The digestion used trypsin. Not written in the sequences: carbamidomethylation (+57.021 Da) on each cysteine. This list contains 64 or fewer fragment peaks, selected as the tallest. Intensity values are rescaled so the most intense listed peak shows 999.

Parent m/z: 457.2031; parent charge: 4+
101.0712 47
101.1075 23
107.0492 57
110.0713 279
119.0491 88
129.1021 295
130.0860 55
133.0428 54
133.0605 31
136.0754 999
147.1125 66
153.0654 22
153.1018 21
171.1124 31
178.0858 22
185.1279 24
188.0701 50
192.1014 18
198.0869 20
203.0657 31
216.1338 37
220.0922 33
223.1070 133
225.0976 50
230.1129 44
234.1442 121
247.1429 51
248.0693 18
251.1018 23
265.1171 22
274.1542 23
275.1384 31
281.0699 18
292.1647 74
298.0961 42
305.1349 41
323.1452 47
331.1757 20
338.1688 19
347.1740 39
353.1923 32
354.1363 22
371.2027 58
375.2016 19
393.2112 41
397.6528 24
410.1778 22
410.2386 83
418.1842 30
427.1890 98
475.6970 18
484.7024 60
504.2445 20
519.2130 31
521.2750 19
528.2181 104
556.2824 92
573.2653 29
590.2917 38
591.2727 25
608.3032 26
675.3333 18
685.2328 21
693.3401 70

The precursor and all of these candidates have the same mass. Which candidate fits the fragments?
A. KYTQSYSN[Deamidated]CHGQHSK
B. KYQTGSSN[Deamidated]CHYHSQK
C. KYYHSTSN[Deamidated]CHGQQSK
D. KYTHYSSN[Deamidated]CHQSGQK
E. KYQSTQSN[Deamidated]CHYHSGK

Which one? A, KYTQSYSN[Deamidated]CHGQHSK. b and y ions matched: 13 for A, 3 for B, 3 for C, 5 for D and 3 for E.

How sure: very high
Explained peaks: 101.0712 [imm. Q], 101.1075 [a1], 110.0713 [imm. H], 129.1021 [y1-18], 130.0860 [y1-17], 133.0428 [imm. C(cam)], 136.0754 [imm. Y], 147.1125 [y1], 203.0657 [SN[Deamidated] internal], 216.1338 [y2-18], 223.1070 [SY-28 internal], 225.0976 [HS internal], 230.1129 [TQ internal], 234.1442 [y2], 251.1018 [SY internal], 265.1171 [YT internal], 274.1542 [b2-18], 275.1384 [b2-17], 292.1647 [b2], 298.0961 [CH internal], 323.1452 [HGQ internal], 338.1688 [y6-18(2+)], 347.1740 [y6(2+)], 353.1923 [y3-18], 371.2027 [y3], 375.2016 [b3-18], 393.2112 [b3], 410.1778 [GQHS internal], 418.1842 [y7-18(2+)], 427.1890 [y7(2+)], 475.6970 [y8-18(2+)], 484.7024 [y8(2+)], 504.2445 [b4-17], 519.2130 [y9-18(2+)], 521.2750 [b4], 528.2181 [y9(2+)], 556.2824 [y5], 590.2917 [b5-18], 591.2727 [b5-17], 608.3032 [b5], 675.3333 [y6-18], 693.3401 [y6]